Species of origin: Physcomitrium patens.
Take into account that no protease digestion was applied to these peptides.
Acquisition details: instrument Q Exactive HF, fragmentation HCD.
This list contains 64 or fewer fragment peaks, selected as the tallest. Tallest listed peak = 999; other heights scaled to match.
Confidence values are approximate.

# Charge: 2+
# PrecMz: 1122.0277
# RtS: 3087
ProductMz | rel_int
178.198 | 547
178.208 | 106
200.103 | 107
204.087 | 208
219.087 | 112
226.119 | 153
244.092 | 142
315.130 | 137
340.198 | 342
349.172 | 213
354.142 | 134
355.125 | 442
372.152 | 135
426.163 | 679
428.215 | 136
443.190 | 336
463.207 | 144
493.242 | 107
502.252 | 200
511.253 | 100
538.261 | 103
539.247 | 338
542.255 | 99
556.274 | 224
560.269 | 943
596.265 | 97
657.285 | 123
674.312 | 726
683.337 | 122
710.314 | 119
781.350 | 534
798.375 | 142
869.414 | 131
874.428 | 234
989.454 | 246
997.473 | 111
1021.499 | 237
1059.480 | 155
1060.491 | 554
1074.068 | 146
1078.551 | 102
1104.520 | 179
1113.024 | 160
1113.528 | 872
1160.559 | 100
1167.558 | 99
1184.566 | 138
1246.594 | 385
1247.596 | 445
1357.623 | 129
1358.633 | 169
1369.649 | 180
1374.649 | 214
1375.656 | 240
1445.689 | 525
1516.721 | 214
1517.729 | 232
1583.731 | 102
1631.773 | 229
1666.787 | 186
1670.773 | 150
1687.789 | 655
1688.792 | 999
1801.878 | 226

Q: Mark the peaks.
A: 200.103 [b2+], 244.092 [int. AGD], 315.130 [int. AGDA], 340.198 [int. PNK], 349.172 [y3+], 354.142 [b4-H2O+], 355.125 [b4-NH3+], 372.152 [b4+], 426.163 [b5-NH3+], 443.190 [b5+], 538.261 [b6-H2O+], 539.247 [b6-NH3+], 542.255 [y5-H2O+], 556.274 [b6+], 560.269 [y5+], 596.265 [b7-NH3+], 657.285 [y6-NH3+], 674.312 [y6+], 710.314 [b8-NH3+], 781.350 [b9-NH3+], 798.375 [b9+], 869.414 [b10+], 874.428 [y8+], 989.454 [y9+], 997.473 [b11+], 1060.491 [y10+], 1113.024 [prec-H2O++], 1113.528 [prec-NH3++], 1246.594 [y12+], 1247.596 [y12+ 13C], 1357.623 [y13-NH3+], 1358.633 [y13-NH3+ 13C], 1369.649 [b15+], 1374.649 [y13+], 1375.656 [y13+ 13C], 1445.689 [y14+], 1516.721 [y15+], 1517.729 [y15+ 13C], 1670.773 [y17-NH3+], 1687.789 [y17+], 1688.792 [y17+ 13C]

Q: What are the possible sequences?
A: QAGDAIGNAAQSVADTVNPNKSD, probability 0.99

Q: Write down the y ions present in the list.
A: y3, y5, y6, y8, y9, y10, y12, y13, y14, y15 and y17.